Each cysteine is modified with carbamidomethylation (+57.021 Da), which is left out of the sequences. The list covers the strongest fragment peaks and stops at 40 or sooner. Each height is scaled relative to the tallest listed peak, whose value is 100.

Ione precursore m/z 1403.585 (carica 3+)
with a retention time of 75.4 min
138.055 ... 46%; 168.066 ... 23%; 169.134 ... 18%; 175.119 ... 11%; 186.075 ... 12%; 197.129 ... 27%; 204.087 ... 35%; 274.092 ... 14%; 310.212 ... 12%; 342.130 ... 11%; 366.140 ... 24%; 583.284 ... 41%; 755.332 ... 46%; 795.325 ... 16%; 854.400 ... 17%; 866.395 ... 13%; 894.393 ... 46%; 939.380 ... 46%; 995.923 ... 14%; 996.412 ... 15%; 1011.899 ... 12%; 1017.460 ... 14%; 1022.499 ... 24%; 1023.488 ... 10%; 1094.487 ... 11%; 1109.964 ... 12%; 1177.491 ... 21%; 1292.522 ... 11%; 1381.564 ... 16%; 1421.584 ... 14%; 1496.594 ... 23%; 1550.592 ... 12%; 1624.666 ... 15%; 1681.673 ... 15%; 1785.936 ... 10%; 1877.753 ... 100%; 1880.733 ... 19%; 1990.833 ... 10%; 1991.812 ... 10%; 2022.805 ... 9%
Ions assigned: 175.12 -> y(1), 583.28 -> y(5), 755.33 -> y(7), 854.40 -> y(8), 1017.46 -> y(9), 1177.49 -> y(10), 1292.52 -> y(11), 1877.75 -> y(16), 939.38 -> y(16)^2, 1990.83 -> y(17), 995.92 -> y(17)^2, 795.33 -> b(5), 894.39 -> b(6), 1381.56 -> b(10), 1496.59 -> b(11), 1624.67 -> b(13), 1681.67 -> b(14), 2022.81 -> b(17), 1011.90 -> b(17)^2, 1109.96 -> b(19)^2, 866.40 -> a(6), 169.13 -> int VP-CO, 197.13 -> int VP, 310.21 -> int PVI, 342.13 -> int PDE
Likeliest peptide: WEYCRVPTCEN(+0.98)GAGPDEPVIPTEEEDCYVGDGTSYR
Confidence in the match: high
Molecular formula: C178H258N46O67S3 | Matched intensity: 67% | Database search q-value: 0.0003 | From protein: Plasminogen (plg, A0A8C4EN30) | Species: Dicentrarchus labrax | Measured neutral mass: 4207.733 Da | Order taken from the database: W1-R5, P7-E10, G12-A13, P15-E17, P18-V19, P21-E25, G30-D31, G32-Y35

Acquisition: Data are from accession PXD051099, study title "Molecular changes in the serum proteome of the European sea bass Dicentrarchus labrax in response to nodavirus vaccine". Sample from Dicentrarchus labrax. The sample: material: blood serum. The sample was digested using trypsin. Measured on Orbitrap Exploris 480.